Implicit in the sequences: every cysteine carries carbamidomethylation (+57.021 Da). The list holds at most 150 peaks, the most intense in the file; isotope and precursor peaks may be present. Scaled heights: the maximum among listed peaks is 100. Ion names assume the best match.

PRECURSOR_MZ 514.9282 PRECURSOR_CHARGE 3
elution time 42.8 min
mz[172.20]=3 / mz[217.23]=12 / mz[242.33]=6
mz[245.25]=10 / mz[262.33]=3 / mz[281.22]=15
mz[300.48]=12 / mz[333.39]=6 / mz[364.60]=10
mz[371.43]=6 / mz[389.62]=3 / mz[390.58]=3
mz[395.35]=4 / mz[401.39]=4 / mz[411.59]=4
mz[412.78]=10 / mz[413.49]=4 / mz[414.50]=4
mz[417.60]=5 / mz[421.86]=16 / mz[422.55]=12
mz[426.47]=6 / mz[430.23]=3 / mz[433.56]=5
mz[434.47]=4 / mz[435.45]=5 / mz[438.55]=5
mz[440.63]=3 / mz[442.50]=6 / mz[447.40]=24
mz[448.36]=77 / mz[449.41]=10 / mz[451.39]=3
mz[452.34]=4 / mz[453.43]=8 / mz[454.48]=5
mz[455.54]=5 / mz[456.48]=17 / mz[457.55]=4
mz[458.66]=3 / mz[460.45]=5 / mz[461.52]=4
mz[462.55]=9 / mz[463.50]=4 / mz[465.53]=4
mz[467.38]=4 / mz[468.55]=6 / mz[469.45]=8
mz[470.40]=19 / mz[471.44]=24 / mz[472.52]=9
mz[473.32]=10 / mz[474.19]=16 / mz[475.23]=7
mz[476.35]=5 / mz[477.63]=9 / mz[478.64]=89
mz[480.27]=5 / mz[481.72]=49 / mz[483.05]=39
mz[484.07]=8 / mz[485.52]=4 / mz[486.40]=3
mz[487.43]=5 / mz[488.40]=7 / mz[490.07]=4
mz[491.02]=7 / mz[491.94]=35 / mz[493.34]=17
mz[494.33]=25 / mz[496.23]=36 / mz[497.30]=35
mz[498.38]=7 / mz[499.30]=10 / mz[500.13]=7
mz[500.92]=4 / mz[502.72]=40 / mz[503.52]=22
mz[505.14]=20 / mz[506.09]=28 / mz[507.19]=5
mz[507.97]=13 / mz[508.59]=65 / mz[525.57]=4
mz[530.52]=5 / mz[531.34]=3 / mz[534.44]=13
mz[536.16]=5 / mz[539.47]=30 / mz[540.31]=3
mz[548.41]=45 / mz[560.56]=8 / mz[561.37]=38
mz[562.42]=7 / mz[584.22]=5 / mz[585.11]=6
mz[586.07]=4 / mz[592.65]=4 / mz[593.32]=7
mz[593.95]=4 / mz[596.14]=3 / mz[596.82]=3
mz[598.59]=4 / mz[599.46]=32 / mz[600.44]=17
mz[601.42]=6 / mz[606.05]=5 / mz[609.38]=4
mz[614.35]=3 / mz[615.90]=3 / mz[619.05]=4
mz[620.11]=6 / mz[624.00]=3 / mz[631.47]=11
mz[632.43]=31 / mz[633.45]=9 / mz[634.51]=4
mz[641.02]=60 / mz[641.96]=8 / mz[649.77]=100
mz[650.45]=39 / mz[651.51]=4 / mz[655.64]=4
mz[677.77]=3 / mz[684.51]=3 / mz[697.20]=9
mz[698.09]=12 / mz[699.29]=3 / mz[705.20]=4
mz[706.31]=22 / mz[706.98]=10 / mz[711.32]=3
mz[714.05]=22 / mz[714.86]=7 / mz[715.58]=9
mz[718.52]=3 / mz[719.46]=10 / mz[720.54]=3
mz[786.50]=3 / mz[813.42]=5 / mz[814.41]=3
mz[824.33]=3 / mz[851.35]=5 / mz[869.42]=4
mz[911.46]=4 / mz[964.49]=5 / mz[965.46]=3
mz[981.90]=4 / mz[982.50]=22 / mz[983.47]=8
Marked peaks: y4 448.36, y5 561.37, y5^2 281.22, y6 632.43, y7 719.46, y12^2 649.77, y13^3 471.44, b2 245.25, b5 609.38, b7^2 412.78, b8 911.46, b8^2 456.48, b9 982.50, b9^2 491.94, b10^2 548.41, b8-18^2 447.40, b9-18^2 483.05, b10-18^2 539.47, a2 217.23, y13^2 or b6-17 706.31, y4 13C 449.41, y5 13C 562.42, y6 13C 633.45, y7 13C 720.54, b9 13C 983.47
Peptide matches:
- MIINHNTSAIN[Deamidated]ASR 95%
Modifications: deamidation on N11
Monoisotopic mass: 1541.7620 Da
Error: +0.5 ppm
Explained intensity: 33%
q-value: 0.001
Protein: Flagellar filament 41 kDa core protein (fla, P11089)
Position in protein: 1-14
Species: Borreliella burgdorferi
Neutral mass: 1541.763 Da

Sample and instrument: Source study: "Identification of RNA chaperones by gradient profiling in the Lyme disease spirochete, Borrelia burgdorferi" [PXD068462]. organism=Borreliella burgdorferi. Cell lysate separated on 10-40% glycerol gradient into 20 fractions; filter-aided SDS/urea digestion with trypsin, C18 desalting; nanoAcquity BEH C18 nanoLC, LTQ Orbitrap Velos, top-10 data-dependent CID, label-free. Experimental condition: run type: fraction series; strain: B31-5A4; material: cell lysate; medium: BSK-II medium; extract: glycerol gradient 10-40% fraction; fraction: fraction 1. Digestion: trypsin. Spectra from LTQ Orbitrap Velos, fragmentation method CID. Fragment tolerance: 0.5 m/z.